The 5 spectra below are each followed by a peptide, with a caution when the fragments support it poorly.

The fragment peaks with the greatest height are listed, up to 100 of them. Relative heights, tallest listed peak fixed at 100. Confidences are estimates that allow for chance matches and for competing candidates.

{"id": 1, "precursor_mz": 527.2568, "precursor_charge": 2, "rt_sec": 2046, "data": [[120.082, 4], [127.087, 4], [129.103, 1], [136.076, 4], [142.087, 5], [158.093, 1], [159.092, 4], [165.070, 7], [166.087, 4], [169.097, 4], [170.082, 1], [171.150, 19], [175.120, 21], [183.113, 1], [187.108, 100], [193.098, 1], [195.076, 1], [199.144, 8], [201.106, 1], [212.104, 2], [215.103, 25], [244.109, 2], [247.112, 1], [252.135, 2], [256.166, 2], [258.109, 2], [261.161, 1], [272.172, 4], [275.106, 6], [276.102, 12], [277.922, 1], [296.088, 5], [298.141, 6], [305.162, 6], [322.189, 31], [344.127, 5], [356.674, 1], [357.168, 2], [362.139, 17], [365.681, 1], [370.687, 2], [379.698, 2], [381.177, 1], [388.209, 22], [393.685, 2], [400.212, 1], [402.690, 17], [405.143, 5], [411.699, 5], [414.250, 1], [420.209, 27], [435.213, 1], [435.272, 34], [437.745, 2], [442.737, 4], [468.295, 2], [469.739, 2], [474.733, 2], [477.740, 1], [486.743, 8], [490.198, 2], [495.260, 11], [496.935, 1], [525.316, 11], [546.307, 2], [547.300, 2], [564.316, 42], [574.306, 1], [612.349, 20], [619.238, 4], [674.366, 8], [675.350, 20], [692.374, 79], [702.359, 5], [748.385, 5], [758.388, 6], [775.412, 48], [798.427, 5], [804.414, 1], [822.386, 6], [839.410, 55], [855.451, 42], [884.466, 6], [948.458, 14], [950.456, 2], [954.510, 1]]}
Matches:
#1 DVM(ox)QEIFR - secure
Share of listed intensity explained: 70%
Protein: Zinc finger protein 670 (ZNF670, Q9BS34)
Residues: 31-38
Taxon: Homo sapiens
Ion assignments: 175.120: y1, 322.189: y2, 435.272: y3, 564.316: y4, 692.374: y5, 839.410: y6, 420.209: y6++, 469.739: y7++, 215.103: b2, 362.139: b3, 490.198: b4, 619.238: b5, 158.093: y1-NH3, 305.162: y2-NH3, 546.307: y4-H2O, 674.366: y5-H2O, 675.350: y5-NH3, 775.412: y6-CH4SO, 822.386: y6-NH3, 388.209: y6-CH4SO++, 411.699: y6-NH3++, 437.745: y7-CH4SO++, 298.141: b3-CH4SO, 344.127: b3-H2O, 187.108: a2, 495.260: precursor-CH4SO++, 247.112: int. VM(ox), 258.109: int. QE, 261.161: int. IF, 276.102: int. M(ox)Q, 405.143: int. M(ox)QE, 120.082: F immonium

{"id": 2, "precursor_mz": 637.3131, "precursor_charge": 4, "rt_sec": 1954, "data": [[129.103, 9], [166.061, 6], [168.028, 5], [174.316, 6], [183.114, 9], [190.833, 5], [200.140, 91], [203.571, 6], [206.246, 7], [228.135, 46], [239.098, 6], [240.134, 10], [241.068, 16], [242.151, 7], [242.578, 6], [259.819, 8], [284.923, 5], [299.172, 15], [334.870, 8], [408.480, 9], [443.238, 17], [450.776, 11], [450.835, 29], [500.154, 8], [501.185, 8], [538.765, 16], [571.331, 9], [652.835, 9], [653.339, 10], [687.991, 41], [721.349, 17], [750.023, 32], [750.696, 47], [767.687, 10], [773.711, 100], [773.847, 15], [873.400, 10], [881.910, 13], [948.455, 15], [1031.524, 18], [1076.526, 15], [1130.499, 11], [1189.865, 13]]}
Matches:
#1 NLASVGNKSEDQNIQDDFKNPGR - probable
Share of listed intensity explained: 58%
Protein: Zinc finger protein 670 (ZNF670, Q9BS34)
Residues: 39-61
Taxon: Homo sapiens
Ion assignments: 443.238: y4, 571.331: y5, 240.134: y6+++, 948.455: y8, 1076.526: y9, 538.765: y9++, 881.910: y15++, 687.991: y18+++, 750.023: y20+++, 773.711: y21+++, 228.135: b2, 299.172: b3, 873.400: y15-NH3++, 200.140: a2, 242.151: int. IQ

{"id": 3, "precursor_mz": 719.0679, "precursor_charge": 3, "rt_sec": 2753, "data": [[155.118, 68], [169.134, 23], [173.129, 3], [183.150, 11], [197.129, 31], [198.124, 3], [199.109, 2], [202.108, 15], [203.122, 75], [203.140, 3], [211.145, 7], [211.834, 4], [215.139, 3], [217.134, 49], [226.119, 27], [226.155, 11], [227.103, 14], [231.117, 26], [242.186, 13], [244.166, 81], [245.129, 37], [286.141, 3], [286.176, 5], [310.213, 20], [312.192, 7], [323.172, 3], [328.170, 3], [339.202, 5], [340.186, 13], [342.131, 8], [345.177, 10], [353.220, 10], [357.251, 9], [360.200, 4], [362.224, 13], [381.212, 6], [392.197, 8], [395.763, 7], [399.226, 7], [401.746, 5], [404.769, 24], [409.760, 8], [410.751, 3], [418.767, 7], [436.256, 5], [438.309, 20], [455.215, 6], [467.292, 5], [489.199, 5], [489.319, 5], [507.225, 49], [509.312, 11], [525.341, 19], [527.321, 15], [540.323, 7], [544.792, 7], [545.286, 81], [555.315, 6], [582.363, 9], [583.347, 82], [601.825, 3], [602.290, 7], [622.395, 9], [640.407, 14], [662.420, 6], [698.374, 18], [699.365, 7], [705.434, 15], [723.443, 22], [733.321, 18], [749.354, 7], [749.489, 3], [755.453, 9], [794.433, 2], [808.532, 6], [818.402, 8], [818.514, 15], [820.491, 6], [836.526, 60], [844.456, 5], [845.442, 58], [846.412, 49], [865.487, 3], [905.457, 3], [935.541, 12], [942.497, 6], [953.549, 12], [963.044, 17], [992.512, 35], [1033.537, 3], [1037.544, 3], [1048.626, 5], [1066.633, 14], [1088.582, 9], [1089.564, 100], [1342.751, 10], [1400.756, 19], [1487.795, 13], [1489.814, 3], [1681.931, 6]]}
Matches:
#1 VMPVLKSPTIPFFDPQ(deam)IPK - secure
Share of listed intensity explained: 65%
Protein: Beta-casein (CSN2, P05814)
Residues: 114-132
Taxon: Homo sapiens
Ion assignments: 244.166: y2, 357.251: y3, 583.347: y5, 698.374: y6, 845.442: y7, 992.512: y8, 1089.564: y9, 545.286: y9++, 601.825: y10++, 1400.756: y12, 1487.795: y13, 963.044: y17++, 231.117: b2, 328.170: b3, 540.323: b5, 755.453: b7, 953.549: b9, 1066.633: b10, 226.155: y2-H2O, 935.541: b9-H2O, 1048.626: b10-H2O, 203.122: a2, 169.134: int. PV-CO, 183.150: int. IP-CO, 197.129: int. PV, 199.109: int. PT, 211.145: int. IP, 215.139: int. TI, 217.134: int. PF-CO, 227.103: int. PQ(deam), 242.186: int. LK, 245.129: int. PF, 286.141: int. SPT, 310.213: int. PVL, 312.192: int. PTI, 340.186: int. PQ(deam)I, 342.131: int. DPQ(deam), 392.197: int. PFF, 399.226: int. SPTI, 438.309: int. PVLK, 455.215: int. DPQ(deam)I, 489.199: int. FDPQ(deam), 507.225: int. PFFD, 525.341: int. PVLKS, 622.395: int. PVLKSP, 733.321: int. PFFDPQ(deam)

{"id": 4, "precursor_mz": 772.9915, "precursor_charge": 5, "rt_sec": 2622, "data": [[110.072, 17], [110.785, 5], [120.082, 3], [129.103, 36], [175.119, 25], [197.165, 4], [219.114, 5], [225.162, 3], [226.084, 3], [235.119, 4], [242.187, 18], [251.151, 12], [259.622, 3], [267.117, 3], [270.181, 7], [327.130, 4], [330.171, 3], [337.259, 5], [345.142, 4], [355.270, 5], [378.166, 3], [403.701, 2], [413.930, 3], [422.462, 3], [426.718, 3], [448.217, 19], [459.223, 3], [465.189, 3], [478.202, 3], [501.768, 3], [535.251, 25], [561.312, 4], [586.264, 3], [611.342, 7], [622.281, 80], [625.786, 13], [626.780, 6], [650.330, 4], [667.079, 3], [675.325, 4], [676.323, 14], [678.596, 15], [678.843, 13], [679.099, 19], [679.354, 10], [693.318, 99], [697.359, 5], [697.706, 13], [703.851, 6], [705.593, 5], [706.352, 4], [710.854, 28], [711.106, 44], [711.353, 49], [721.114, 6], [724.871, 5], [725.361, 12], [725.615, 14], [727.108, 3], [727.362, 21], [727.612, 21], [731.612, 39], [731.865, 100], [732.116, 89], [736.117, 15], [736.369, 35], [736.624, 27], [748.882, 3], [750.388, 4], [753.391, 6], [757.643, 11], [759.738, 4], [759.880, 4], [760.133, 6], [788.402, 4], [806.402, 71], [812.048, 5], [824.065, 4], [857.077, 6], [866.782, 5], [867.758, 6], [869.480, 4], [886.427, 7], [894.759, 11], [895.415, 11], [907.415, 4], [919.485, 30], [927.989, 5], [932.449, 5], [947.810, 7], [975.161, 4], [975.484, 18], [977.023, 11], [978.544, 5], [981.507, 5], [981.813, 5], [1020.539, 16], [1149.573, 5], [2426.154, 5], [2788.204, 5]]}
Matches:
#1 LKLHTFESHKDEIFQVHWSPHNETILASSGTDR as its M+1 isotope - uncertain
#2 LKLHTFESHKDEIFQVHWSPHN(deam)ETILASSGTDR - outside chance
Protein: Histone-binding protein RBBP7 (RBBP7, Q16576)
Residues: 307-339
Taxon: Homo sapiens
Ion assignments for the first candidate: 175.119: y1, 448.217: y4, 535.251: y5, 622.281: y6, 693.318: y7, 806.402: y8, 403.701: y8++, 919.485: y9, 1020.539: y10, 1149.573: y11, 242.187: b2, 355.270: b3, 869.480: b7, 611.342: b10++, 977.023: b16++, 697.359: b17+++, 788.402: b19+++, 501.768: y10-H2O++, 225.162: b2-NH3, 337.259: b3-H2O, 724.871: b12-NH3++, 327.130: int. NET-H2O, 345.142: int. NET, 378.166: int. TFE, 110.072: H immonium, 120.082: F immonium

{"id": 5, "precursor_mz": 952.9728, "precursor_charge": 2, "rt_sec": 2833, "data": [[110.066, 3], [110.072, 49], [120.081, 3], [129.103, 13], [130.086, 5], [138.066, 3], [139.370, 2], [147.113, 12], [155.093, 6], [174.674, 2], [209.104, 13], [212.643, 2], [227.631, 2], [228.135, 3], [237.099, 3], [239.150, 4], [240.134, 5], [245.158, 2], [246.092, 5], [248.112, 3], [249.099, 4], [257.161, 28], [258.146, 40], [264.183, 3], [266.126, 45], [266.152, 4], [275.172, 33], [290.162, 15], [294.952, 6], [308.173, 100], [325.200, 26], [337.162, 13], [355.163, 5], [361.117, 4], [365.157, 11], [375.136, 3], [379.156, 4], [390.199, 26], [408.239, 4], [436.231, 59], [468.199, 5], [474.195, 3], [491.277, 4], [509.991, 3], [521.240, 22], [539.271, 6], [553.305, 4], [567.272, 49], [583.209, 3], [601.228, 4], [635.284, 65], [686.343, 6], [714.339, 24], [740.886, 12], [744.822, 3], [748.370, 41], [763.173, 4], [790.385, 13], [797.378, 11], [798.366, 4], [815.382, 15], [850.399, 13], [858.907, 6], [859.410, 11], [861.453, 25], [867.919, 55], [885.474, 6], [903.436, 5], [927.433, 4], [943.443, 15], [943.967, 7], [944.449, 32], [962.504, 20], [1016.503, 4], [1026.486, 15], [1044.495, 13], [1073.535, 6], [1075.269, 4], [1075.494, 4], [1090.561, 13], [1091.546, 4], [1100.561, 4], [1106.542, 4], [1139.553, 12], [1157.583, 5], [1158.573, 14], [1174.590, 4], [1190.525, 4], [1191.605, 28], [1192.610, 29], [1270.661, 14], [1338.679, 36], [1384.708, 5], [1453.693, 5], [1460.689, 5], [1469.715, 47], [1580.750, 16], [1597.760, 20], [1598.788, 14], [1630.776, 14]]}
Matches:
#1 VAHQMFTQTLLNMDQK - secure
Share of listed intensity explained: 82%
Protein: Caspase-5 (CASP5, P51878)
Residues: 124-139
Taxon: Homo sapiens
Ion assignments: 147.113: y1, 275.172: y2, 390.199: y3, 521.240: y4, 635.284: y5, 748.370: y6, 861.453: y7, 962.504: y8, 1090.561: y9, 1191.605: y10, 1338.679: y11, 1469.715: y12, 1597.760: y13, 867.919: y14++, 903.436: y15++, 308.173: b3, 436.231: b4, 567.272: b5, 714.339: b6, 815.382: b7, 943.443: b8, 1044.495: b9, 1157.583: b10, 1270.661: b11, 1384.708: b12, 1630.776: b14, 129.103: y1-H2O, 130.086: y1-NH3, 257.161: y2-H2O, 258.146: y2-NH3, 1073.535: y9-NH3, 1174.590: y10-NH3, 1580.750: y13-NH3, 790.385: y13-H2O++, 858.907: y14-H2O++, 859.410: y14-NH3++, 290.162: b3-H2O, 797.378: b7-H2O, 798.366: b7-NH3, 1026.486: b9-H2O, 408.239: a4, 686.343: a6, 1016.503: a9, 943.967: precursor-H2O++, 944.449: precursor-NH3++, 209.104: int. AH, 228.135: int. LN, 246.092: int. NM, 266.126: int. HQ, 337.162: int. AHQ, 361.117: int. NMD, 375.136: int. MDQ, 110.072: H immonium, 120.081: F immonium, 1192.610: y10 M+1

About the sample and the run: Sample species: Homo sapiens. Proteins were cut into peptides with trypsin. These are HCD spectra.